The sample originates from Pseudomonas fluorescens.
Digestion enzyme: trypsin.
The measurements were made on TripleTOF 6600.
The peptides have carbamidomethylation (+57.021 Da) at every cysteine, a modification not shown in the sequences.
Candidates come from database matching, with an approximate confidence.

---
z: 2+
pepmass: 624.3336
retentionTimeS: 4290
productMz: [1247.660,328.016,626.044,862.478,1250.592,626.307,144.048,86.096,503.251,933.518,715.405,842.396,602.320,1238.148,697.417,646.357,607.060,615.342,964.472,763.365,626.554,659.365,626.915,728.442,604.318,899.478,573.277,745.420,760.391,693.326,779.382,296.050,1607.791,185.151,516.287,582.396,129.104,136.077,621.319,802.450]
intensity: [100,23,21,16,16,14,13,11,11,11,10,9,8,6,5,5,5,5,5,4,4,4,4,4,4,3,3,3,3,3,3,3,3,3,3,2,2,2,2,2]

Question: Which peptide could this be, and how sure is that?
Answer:
1. SVQAFLVGGVDR (90%)

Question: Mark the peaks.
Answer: immonium L/I 86.10; y5 503.25; y6 602.32; prec-H2O 2+ 615.34; b6 646.36; y7 715.41; b7 745.42; b8 802.45; y8 862.48; y9 933.52